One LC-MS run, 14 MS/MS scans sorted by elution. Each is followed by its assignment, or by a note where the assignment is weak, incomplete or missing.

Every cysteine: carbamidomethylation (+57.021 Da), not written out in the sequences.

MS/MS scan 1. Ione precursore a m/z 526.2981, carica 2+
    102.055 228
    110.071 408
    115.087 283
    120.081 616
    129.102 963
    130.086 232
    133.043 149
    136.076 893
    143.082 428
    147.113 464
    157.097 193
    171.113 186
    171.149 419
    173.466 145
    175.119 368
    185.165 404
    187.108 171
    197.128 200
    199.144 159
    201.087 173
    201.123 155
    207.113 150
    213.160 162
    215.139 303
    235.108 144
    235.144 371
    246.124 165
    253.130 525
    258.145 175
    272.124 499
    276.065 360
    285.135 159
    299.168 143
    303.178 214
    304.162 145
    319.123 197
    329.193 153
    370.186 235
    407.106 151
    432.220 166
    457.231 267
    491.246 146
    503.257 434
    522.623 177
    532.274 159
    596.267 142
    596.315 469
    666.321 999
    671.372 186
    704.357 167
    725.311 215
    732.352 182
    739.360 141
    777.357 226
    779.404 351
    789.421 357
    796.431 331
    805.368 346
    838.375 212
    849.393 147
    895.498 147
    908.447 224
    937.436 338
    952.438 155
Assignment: GVVSLPHGTGK, probability 0.90
Chemical formula: C46H78N14O14 | Explained intensity: 21%
Interpreted peaks:
mz,ion
147.11,y1
596.32,y6
796.43,y8
895.50,y9
157.10,b2
130.09,y1-NH3
187.11,y2-NH3
779.40,y8-NH3
129.10,a2
110.07,imm. H

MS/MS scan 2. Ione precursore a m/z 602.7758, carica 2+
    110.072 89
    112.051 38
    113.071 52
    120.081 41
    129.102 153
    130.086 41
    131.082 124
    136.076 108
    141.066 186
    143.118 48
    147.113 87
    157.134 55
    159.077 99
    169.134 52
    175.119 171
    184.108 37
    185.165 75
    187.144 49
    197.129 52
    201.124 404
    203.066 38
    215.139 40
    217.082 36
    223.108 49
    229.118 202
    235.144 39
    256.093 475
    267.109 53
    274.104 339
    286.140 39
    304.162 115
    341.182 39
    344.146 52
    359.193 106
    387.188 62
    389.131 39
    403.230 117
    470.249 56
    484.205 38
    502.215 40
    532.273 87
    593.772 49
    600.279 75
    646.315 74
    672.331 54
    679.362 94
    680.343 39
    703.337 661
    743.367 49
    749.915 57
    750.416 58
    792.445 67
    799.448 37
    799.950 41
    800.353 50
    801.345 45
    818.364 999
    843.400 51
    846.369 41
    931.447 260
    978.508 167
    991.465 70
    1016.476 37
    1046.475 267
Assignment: GTDLDGNEVER, probability 0.99
Chemical formula: C47H77N15O22 | Explained intensity: 69%
Interpreted peaks:
mz,ion
175.12,y1
304.16,y2
403.23,y3
532.27,y4
646.32,y5
703.34,y6
818.36,y7
931.45,y8
1046.48,y9
159.08,b2
274.10,b3
387.19,b4
502.22,b5
800.35,y7-H2O
801.35,y7-NH3
141.07,b2-H2O
256.09,b3-H2O
484.21,b5-H2O
131.08,a2
359.19,a4
593.77,p-H2O++
201.12,internal DL-CO
217.08,internal TD
229.12,internal DL
286.14,internal LDG
344.15,internal DLD

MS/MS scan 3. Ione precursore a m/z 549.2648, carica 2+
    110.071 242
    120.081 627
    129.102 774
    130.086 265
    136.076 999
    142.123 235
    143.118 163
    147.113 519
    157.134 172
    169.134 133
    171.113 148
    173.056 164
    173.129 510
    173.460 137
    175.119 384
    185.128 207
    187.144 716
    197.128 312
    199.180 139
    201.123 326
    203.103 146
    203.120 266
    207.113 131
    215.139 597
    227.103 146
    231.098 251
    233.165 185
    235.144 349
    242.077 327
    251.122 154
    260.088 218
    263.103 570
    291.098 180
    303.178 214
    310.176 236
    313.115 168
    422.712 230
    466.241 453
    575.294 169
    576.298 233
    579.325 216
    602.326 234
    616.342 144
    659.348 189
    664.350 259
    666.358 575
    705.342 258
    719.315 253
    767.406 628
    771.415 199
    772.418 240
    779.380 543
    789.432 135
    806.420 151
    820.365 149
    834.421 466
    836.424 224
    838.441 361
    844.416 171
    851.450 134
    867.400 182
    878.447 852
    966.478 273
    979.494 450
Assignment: DGSATSIYGAR, probability 0.99
Chemical formula: C45H72N14O18 | Explained intensity: 24%
Interpreted peaks:
mz,ion
175.12,y1
303.18,y3
466.24,y4
579.33,y5
666.36,y6
767.41,y7
838.44,y8
173.06,b2
260.09,b3
242.08,b3-H2O
313.12,b4-H2O
136.08,imm. Y

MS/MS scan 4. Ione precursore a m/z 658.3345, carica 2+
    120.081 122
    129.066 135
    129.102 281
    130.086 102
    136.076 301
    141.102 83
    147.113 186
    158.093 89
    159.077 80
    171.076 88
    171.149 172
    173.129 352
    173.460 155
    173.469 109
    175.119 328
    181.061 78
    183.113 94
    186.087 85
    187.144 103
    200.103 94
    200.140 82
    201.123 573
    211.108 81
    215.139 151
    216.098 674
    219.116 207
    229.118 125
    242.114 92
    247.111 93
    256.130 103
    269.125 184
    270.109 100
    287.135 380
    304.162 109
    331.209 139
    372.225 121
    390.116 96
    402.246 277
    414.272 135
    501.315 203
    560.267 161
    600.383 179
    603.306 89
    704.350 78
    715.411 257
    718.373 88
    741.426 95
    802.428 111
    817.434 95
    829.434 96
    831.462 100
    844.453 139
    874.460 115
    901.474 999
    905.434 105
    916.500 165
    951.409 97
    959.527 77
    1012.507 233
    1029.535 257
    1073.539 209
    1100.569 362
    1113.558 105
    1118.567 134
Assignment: TNAQGEDVVAGVR, probability 0.99
Chemical formula: C53H90N18O21 | Explained intensity: 45%
Interpreted peaks:
mz,ion
175.12,y1
331.21,y3
402.25,y4
501.32,y5
600.38,y6
715.41,y7
844.45,y8
901.47,y9
1029.54,y10
1100.57,y11
216.10,b2
287.14,b3
158.09,y1-NH3
1012.51,y10-NH3
269.13,b3-H2O
270.11,b3-NH3
129.07,internal AG
186.09,internal NA
200.10,internal AQ

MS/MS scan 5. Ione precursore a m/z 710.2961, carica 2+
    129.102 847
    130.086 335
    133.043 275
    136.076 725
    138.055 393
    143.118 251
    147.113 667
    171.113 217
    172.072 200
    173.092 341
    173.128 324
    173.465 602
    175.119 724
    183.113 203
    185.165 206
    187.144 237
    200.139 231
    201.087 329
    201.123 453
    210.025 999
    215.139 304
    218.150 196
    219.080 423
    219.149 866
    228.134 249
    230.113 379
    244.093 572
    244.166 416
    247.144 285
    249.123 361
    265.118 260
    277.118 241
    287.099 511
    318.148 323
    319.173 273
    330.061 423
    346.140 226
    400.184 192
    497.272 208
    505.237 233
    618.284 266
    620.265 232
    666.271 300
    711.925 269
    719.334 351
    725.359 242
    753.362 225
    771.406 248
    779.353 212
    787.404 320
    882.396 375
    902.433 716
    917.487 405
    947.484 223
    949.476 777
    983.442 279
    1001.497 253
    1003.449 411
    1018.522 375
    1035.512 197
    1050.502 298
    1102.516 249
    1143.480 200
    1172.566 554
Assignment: FECTYVDADGSR, probability 0.99
Chemical formula: C59H86N16O23S | Explained intensity: 18%
Interpreted peaks:
mz,ion
175.12,y1
319.17,y3
505.24,y5
620.27,y6
719.33,y7
882.40,y8
983.44,y9
1143.48,y10
277.12,b2
249.12,a2
133.04,imm. C(cam)
136.08,imm. Y

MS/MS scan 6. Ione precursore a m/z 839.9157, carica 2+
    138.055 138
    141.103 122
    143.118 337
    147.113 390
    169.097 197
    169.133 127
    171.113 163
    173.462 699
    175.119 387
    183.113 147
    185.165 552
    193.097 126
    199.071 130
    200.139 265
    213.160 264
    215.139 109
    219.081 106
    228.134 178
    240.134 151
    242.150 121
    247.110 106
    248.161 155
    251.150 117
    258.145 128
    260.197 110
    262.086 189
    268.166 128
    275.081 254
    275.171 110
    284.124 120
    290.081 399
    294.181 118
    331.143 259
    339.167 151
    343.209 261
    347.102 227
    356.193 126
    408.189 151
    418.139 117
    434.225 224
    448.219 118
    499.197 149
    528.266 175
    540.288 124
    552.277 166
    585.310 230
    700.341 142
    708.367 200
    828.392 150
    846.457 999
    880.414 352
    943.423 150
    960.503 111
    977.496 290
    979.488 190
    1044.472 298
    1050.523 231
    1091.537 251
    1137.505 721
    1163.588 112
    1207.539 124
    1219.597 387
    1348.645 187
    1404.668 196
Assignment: QVQCLAVGDGVNYQK, probability 0.99
Chemical formula: C71H115N21O24S | Explained intensity: 21%
Interpreted peaks:
mz,ion
147.11,y1
275.17,y2
552.28,y4
708.37,y6
880.41,y8
979.49,y9
1050.52,y10
228.13,b2
356.19,b3
700.34,b6
1404.67,b13
258.15,y2-NH3
339.17,b3-NH3
499.20,b4-NH3
200.14,a2

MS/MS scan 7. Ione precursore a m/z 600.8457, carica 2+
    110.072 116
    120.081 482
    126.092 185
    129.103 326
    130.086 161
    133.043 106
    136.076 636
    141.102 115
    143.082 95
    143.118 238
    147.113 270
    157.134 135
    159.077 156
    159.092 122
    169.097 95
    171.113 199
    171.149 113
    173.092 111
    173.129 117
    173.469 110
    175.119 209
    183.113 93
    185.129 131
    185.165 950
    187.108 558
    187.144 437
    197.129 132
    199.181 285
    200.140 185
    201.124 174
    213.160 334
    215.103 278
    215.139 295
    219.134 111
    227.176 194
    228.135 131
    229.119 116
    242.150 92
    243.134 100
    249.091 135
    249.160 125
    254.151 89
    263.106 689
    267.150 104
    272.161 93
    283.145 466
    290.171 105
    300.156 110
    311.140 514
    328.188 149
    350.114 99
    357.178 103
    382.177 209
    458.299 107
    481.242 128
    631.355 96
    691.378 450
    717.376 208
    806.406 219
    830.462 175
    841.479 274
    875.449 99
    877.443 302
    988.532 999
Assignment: LVGTIEQAIEK, probability 0.90
Chemical formula: C53H93N13O18 | Explained intensity: 24%
Interpreted peaks:
mz,ion
147.11,y1
717.38,y6
830.46,y7
988.53,y9
213.16,b2
129.10,y1-H2O
130.09,y1-NH3
185.17,a2
254.15,internal GTI-H2O
272.16,internal GTI

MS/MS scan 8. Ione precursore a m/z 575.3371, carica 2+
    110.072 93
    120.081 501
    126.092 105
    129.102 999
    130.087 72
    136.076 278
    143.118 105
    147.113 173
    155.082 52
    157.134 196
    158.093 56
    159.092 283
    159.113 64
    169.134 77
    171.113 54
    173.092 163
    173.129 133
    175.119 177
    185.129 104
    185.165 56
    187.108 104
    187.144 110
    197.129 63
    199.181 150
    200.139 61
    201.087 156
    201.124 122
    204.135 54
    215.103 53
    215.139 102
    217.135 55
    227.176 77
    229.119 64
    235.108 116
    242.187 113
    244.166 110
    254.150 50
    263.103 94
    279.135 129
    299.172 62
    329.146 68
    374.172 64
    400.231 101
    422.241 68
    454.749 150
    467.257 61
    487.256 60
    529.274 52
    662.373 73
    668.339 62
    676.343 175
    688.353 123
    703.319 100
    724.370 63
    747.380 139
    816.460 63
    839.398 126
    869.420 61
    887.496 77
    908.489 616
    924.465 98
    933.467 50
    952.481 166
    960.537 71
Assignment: IKPFEIFQK, probability 0.75 / another sequence or form, probability 0.25
Interpreted peaks:
mz,ion
147.11,y1
422.24,y3
908.49,y7
454.75,y7++
242.19,b2
129.10,y1-H2O
130.09,y1-NH3
299.17,b5-H2O++
374.17,internal PFE
487.26,internal PFEI
120.08,imm. F

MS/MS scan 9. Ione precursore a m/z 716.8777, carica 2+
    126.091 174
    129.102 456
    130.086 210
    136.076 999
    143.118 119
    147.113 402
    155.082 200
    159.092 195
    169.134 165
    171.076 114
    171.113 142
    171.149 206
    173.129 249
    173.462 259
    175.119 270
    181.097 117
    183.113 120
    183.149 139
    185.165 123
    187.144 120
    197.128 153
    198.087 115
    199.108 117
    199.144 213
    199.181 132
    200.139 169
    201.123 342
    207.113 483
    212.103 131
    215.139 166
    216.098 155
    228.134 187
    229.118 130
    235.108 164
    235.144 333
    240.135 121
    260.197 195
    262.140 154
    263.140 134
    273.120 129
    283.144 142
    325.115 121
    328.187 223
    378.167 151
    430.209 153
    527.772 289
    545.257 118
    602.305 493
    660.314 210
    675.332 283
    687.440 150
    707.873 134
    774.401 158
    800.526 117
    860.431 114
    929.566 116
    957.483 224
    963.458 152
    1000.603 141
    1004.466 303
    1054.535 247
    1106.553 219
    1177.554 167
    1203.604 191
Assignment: QSGCAEILTNVIK, probability 0.90
Chemical formula: C60H105N17O21S | Explained intensity: 18%
Interpreted peaks:
mz,ion
147.11,y1
260.20,y2
687.44,y6
800.53,y7
929.57,y8
1000.60,y9
216.10,b2
273.12,b3
129.10,y1-H2O
130.09,y1-NH3
198.09,b2-H2O
707.87,p-H2O++

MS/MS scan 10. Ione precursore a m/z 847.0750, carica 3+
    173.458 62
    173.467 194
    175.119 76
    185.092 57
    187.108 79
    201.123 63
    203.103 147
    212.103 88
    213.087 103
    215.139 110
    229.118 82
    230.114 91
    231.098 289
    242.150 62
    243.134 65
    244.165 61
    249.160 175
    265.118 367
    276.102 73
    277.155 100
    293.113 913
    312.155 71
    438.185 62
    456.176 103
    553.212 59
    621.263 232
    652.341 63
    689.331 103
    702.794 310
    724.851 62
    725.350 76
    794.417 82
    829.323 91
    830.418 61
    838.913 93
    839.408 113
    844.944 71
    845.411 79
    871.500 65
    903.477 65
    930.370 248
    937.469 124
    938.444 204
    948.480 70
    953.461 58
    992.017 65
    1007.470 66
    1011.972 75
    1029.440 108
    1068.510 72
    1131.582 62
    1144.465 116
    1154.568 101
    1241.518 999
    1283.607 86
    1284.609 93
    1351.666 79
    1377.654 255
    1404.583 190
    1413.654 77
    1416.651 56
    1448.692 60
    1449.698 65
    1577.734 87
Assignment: TEIGAYEVVEAPTTAAYNHFNNK, probability 0.90
Chemical formula: C113H167N29O38 | Explained intensity: 19%
Interpreted peaks:
mz,ion
1007.47,y8
1377.65,y12
689.33,y12++
1448.69,y13
724.85,y13++
1577.73,y14
838.91,y15++
231.10,b2
213.09,b2-H2O
845.41,b8-H2O
203.10,a2
725.35,y13++ isotope
839.41,y15++ isotope
1449.70,y13 isotope

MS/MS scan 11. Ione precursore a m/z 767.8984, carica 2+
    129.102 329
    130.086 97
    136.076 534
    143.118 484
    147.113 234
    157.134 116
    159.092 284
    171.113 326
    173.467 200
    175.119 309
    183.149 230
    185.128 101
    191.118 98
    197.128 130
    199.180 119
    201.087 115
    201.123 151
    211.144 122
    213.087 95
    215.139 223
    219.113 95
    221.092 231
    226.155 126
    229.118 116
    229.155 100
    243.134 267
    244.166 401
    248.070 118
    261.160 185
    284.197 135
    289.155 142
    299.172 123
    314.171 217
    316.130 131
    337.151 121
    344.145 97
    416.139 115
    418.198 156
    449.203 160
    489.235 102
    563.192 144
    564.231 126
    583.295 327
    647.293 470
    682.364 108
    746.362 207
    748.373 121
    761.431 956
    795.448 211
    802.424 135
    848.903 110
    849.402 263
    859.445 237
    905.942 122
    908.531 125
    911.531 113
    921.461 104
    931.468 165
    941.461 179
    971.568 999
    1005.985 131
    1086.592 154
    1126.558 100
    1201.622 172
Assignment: YGLDDPIPVQYVR, probability 0.99
Chemical formula: C71H107N17O21 | Explained intensity: 28%
Interpreted peaks:
mz,ion
175.12,y1
761.43,y6
971.57,y8
1086.59,y9
1201.62,y10
221.09,b2
449.20,b4
564.23,b5
344.15,internal LDD
136.08,imm. Y

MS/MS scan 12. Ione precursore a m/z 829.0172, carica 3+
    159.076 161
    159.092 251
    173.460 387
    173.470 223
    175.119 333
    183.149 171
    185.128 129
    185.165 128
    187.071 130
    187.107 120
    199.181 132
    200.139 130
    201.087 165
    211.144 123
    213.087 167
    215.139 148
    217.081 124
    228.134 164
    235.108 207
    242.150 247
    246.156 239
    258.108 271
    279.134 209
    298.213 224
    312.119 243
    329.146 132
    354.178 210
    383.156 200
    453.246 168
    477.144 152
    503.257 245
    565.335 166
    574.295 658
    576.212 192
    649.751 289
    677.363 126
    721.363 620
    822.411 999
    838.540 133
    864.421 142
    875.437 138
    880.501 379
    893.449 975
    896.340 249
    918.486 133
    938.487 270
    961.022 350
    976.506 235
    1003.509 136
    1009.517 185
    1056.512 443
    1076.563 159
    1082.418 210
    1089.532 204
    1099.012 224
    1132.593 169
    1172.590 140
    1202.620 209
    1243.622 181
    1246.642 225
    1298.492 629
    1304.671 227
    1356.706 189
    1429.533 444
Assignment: DAAAGEHDEWTDMYATFAQEAR, probability 0.99
Chemical formula: C106H149N29O39S | Explained intensity: 51%
Interpreted peaks:
mz,ion
175.12,y1
246.16,y2
503.26,y4
574.30,y5
721.36,y6
822.41,y7
893.45,y8
1056.51,y9
187.07,b2
258.11,b3
329.15,b4
896.34,b9
1082.42,b10
1298.49,b12
649.75,b12++
1429.53,b13
279.13,y5-NH3++
875.44,y8-H2O
159.08,a2
201.09,internal EA
217.08,internal TD
235.11,internal YA
159.09,imm. W

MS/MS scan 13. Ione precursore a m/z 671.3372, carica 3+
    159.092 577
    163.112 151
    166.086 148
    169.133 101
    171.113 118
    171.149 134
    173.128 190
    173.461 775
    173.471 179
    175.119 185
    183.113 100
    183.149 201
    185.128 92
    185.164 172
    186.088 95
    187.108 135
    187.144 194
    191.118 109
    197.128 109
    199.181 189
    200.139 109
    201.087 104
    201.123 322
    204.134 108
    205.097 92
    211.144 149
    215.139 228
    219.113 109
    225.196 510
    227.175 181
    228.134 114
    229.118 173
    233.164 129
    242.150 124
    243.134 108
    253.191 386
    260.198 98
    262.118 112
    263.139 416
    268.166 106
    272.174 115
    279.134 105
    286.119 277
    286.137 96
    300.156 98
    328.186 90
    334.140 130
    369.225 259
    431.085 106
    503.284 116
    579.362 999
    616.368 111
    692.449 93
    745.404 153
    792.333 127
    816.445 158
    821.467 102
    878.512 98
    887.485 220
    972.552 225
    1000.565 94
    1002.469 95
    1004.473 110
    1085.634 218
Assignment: VMELM[Oxidation]DAVDNWIPLPPR, probability 0.50 / VM[Oxidation]ELMDAVDNWIPLPPR, probability 0.40
Same sequence; the site is what is uncertain.
Interpreted peaks for the leading candidate:
mz,ion
175.12,y1
272.17,y2
369.23,y3
579.36,y5
692.45,y6
878.51,y7
159.09,imm. W

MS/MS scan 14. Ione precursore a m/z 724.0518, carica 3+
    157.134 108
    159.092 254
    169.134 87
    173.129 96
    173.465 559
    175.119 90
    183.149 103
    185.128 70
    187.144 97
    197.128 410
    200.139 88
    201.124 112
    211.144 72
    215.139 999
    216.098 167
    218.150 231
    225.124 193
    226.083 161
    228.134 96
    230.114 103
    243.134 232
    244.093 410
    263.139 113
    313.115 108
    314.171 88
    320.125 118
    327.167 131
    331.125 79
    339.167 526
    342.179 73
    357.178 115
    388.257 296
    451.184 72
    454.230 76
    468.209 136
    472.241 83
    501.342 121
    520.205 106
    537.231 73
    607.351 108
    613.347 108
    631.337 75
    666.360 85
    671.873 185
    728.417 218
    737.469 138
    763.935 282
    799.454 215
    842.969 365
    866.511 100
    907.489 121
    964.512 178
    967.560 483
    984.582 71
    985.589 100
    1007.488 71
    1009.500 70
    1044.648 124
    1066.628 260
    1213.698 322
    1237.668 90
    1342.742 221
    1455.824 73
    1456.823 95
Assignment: ELNESAALEFVTEHVIGIAK, probability 0.99
Chemical formula: C97H156N24O32 | Explained intensity: 70%
Interpreted peaks:
mz,ion
218.15,y2
388.26,y4
501.34,y5
737.47,y7
866.51,y8
967.56,y9
1066.63,y10
1213.70,y11
607.35,y11++
1342.74,y12
671.87,y12++
1455.82,y13
728.42,y13++
763.94,y14++
799.45,y15++
842.97,y16++
907.49,y17++
964.51,y18++
243.13,b2
357.18,b3
200.14,y2-H2O
201.12,y2-NH3
225.12,b2-H2O
339.17,b3-H2O
468.21,b4-H2O
215.14,a2
157.13,internal AL-CO
185.13,internal AL
216.10,internal NE-CO
226.08,internal NE-H2O
228.13,internal LN
230.11,internal SAA
244.09,internal NE
313.12,internal NES-H2O
314.17,internal ALE
331.13,internal NES
1456.82,y13 isotope

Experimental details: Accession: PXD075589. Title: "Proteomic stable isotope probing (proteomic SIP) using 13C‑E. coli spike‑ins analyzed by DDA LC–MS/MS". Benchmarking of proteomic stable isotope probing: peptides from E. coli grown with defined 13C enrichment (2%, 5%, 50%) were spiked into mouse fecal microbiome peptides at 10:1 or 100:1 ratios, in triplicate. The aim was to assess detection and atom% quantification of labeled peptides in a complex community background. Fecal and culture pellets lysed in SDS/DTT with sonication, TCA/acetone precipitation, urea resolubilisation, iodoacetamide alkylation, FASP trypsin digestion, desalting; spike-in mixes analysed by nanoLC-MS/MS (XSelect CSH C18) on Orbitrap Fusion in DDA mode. The digest was prepared with trypsin. These are HCD spectra acquired on Orbitrap Fusion.